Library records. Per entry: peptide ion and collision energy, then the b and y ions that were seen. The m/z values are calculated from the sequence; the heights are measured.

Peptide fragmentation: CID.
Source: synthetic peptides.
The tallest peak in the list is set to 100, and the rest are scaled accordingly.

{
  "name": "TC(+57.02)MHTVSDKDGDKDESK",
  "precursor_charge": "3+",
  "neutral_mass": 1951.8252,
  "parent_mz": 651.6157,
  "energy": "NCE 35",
  "moz": [234.145,262.086,265.596,303.658,363.187,389.682,393.126,409.170,478.214,511.243,530.185,568.757,588.245,606.309,612.273,616.755,631.233,661.807,674.269,712.331,730.301,738.316,778.358,780.860,795.830,846.381,860.351,893.385,903.867,932.360,1021.480],
  "rel": [26,36,3,3,19,2,11,5,12,31,23,6,55,38,13,18,34,3,20,33,12,4,44,57,8,100,54,29,18,47,6],
  "label": ["y2","b2","b4++","y5++","y3","y7++","b3","b7++","y4","y9++","b4","y10++","b10++","y5","y11++","b11++","b5","y12++","b12++","y13++","b6","b13++","y7","y14++","b14++","y15++","b15++","y8","b16++","b8","y9"]
}

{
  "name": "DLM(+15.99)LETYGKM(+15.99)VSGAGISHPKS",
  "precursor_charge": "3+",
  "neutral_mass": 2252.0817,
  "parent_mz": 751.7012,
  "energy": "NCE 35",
  "moz": [229.118,234.145,234.632,331.198,363.201,376.154,398.719,427.230,468.257,470.746,489.238,520.280,534.258,555.289,593.798,607.775,618.280,657.309,657.845,668.373,686.356,700.825,719.328,725.394,729.336,764.855,767.888,793.365,796.431,818.412,849.907,853.453,882.391,882.933,893.424,939.413,940.485,961.953,1010.479,1012.993,1039.553,1067.508,1069.535,1074.527,1186.589,1214.543,1313.612,1314.683],
  "rel": [5,5,5,23,10,15,10,10,13,15,10,13,13,31,33,36,33,21,18,46,59,41,95,100,72,10,31,23,26,62,15,77,18,62,18,87,100,56,28,56,15,18,8,36,18,10,8,3],
  "label": ["b2","y2","y4++","y3","y7++","b3","y8++","y9++","y4","y10++","b4","y11++","b9++","y5","y12++","b10++","b5","b11++","y13++","y6","y14++","b12++","b6","y7","b13++","b14++","y15++","b15++","y8","y16++","b16++","y9","b7","y17++","b17++","b8","y10","b18++","b19++","y19++","y11","b9","y20++","b20++","y12","b10","b11","y13"]
}

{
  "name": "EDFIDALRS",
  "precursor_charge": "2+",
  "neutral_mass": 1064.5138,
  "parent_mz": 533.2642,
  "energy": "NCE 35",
  "moz": [245.077,262.151,337.695,375.235,392.145,411.229,446.272,468.743,480.743,505.229,561.299,620.256,674.383,691.293,804.377,821.452,960.479],
  "rel": [7,29,2,30,11,6,35,3,72,56,100,5,35,5,6,14,3],
  "label": ["b2","y2","y6++","y3","b3","y7++","y4","y8++","b8++","b4","y5","b5","y6","b6","b7","y7","b8"]
}

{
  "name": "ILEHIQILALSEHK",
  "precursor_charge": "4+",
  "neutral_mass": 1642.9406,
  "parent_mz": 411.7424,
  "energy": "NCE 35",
  "moz": [227.175,250.627,307.169,342.687,367.713,384.564,399.229,424.255,430.251,455.771,473.265,480.797,493.277,500.246,510.959,516.316,519.801,576.343,613.330,644.872,684.367,734.420,847.504],
  "rel": [5,1,2,1,1,4,1,2,4,2,59,2,2,9,100,4,2,4,3,5,5,3,1],
  "label": ["b2","y4++","y5++","y6++","b6++","y10+++","y7++","b7++","y11+++","y8++","y12+++","b8++","b4","y4","y13+++","b9++","y9++","y10++","y5","y11++","y6","b6","b7"]
}

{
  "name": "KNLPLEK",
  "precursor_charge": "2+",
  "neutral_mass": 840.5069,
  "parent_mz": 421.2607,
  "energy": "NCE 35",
  "moz": [147.113,227.145,243.145,276.155,300.192,356.229,357.213,389.239,453.282,486.292,566.366,599.376,695.409,713.419],
  "rel": [11,3,5,13,3,29,8,39,5,29,5,24,21,100],
  "label": ["y1","b4++","b2","y2","y5++","b3","y6++","y3","b4","y4","b5","y5","b6","y6"]
}

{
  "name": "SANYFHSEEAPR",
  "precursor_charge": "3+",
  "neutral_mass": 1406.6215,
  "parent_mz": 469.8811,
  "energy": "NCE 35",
  "moz": [159.076,273.119,343.209,413.196,436.183,486.730,568.736,617.262,625.283,660.802,688.326],
  "rel": [7,1,2,4,4,19,21,15,100,4,1],
  "label": ["b2","b3","y3","y7++","b4","y8++","b10++","b11++","y10++","y11++","y6"]
}

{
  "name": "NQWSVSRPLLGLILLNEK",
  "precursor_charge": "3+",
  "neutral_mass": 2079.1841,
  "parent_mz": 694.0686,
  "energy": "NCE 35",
  "moz": [243.109,390.198,421.771,429.188,503.282,516.220,534.783,563.366,591.325,611.892,616.366,619.836,676.378,729.451,732.920,782.993,789.462,826.509,842.535,846.004,858.422,899.556,903.025,919.549,967.547,1012.640,1222.777],
  "rel": [9,12,1,11,12,3,4,1,8,5,13,5,24,11,26,13,13,50,4,17,3,11,2,100,2,2,5],
  "label": ["b2","y3","y7++","b3","y4","b4","b9++","y10++","b10++","y11++","y5","b11++","b12++","y6","b13++","y14++","b14++","y15++","y7","b15++","b7","y8","b16++","y16++","b17++","y9","y11"]
}

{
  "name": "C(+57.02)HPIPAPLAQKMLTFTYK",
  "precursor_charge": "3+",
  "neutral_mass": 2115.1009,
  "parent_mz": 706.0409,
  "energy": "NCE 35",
  "moz": [279.650,298.097,387.192,443.734,508.234,558.292,607.329,615.831,659.340,672.849,676.324,720.900,729.391,772.424,773.376,779.915,804.945,861.487,886.460,903.464,910.013,957.497,985.505,1031.559,1085.556],
  "rel": [2,16,1,1,3,1,2,2,4,2,4,3,2,6,3,1,35,3,3,7,100,2,2,2,3],
  "label": ["y4++","b2","b7++","b8++","b4","y4","b11++","y10++","y5","b12++","b6","y12++","b13++","y6","b7","b14++","y14++","y15++","b8","y7","y16++","b9","b17++","y8","b10"]
}

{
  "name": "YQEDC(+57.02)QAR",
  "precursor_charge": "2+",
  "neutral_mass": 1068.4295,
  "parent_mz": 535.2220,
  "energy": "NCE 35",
  "moz": [175.119,246.156,292.129,374.215,389.661,421.172,453.690,649.272,696.229,778.315,824.288,895.325,906.373],
  "rel": [6,3,37,4,1,12,9,23,2,100,2,6,2],
  "label": ["y1","y2","b2","y3","y6++","b3","y7++","y5","b5","y6","b6","b7","y7"]
}

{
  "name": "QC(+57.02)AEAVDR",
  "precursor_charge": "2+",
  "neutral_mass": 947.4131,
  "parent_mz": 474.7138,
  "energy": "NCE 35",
  "moz": [175.119,289.096,290.146,330.669,360.134,389.214,410.685,460.251,489.176,560.213,589.294,659.282,660.331,774.309,820.362],
  "rel": [15,13,87,7,16,73,10,100,7,6,52,4,45,6,4],
  "label": ["y1","b2","y2","y6++","b3","y3","y7++","y4","b4","b5","y5","b6","y6","b7","y7"]
}